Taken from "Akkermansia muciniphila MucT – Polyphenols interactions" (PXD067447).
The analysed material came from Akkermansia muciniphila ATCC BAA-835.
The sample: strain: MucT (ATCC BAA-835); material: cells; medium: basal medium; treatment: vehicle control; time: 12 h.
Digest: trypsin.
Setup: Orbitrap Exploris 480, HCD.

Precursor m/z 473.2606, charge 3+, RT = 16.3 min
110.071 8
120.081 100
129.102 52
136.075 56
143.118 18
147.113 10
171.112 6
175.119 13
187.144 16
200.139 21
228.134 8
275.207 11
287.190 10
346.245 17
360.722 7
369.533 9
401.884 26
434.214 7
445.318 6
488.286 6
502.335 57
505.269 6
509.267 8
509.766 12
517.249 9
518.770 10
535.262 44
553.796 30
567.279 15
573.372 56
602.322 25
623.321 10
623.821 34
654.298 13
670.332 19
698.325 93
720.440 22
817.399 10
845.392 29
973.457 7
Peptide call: NRYTYFAGVAKK - secure, 99%
Modified residues: none | Molecular formula: C66H100N18O17 | Calculated monoisotopic mass: 1416.7514 Da | Precursor mass error: +6.0 ppm | Explained intensity: 74% | Backbone bonds with an ion: 9 of 11 | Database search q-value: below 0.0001 | Protein: Rubrerythrin (Amuc_2072, B2UPB0) | Position in protein: 25-36 | Organism: Akkermansia muciniphila | Neutral mass: 1416.760 Da | Order taken from the database: N1-Y3
Ion assignments: {"147.113": "y1", "275.207": "y2", "346.245": "y3", "445.318": "y4", "502.335": "y5", "573.372": "y6", "287.190": "y6(2+)", "720.440": "y7", "360.722": "y7(2+)", "434.214": "b3", "535.262": "b4", "698.325": "b5", "845.392": "b6", "973.457": "b8", "129.102": "y1-18", "517.249": "b4-18", "670.332": "a5", "817.399": "a6", "143.118": "internal VA-28", "171.112": "internal VA", "200.139": "internal AK", "228.134": "internal AGV", "120.081": "immonium F", "136.075": "immonium Y"}